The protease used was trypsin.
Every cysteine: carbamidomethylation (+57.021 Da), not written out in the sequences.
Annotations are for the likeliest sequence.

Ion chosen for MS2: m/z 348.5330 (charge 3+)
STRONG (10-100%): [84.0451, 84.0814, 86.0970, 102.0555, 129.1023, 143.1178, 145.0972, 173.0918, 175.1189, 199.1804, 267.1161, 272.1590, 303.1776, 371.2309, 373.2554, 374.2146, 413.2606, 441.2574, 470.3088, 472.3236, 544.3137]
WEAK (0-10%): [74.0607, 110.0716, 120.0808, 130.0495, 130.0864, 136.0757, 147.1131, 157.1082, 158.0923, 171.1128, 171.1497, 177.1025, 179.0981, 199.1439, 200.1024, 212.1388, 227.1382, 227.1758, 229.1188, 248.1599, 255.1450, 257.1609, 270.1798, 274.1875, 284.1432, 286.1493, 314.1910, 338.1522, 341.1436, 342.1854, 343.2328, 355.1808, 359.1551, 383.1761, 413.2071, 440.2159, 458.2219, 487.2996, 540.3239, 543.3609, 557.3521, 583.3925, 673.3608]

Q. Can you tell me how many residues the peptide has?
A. It has 10 residues.

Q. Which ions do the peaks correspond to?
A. 74.06 a1, 84.05 E-H2O immonium, 86.10 L/I immonium, 102.06 E immonium, 143.12 internal AV-CO, 145.10 a2, 157.11 y1-H2O, 158.09 y1-NH3, 171.11 internal AV, 171.15 internal VV-CO, 173.09 b2, 175.12 y1, 179.10 y3-NH3(2+), 199.14 internal VV, 200.10 internal AQ, 229.12 internal VE, 270.18 internal AVV, 272.16 b3, 286.15 y2-NH3, 303.18 y2, 343.23 a4, 371.23 b4, 374.21 y3, 487.30 y4, 544.31 y5, 673.36 y6

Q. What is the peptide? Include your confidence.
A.
- TAVVEGLAQR (confident, 99%)

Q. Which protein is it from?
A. Chaperone protein ClpB (clpB, P71404, Helicobacter pylori), residues 211 to 220.

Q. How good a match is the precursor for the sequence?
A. m/z calculated: 348.5330. Resulting error: +0.1 ppm.

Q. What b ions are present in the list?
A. b2, b3 and b4.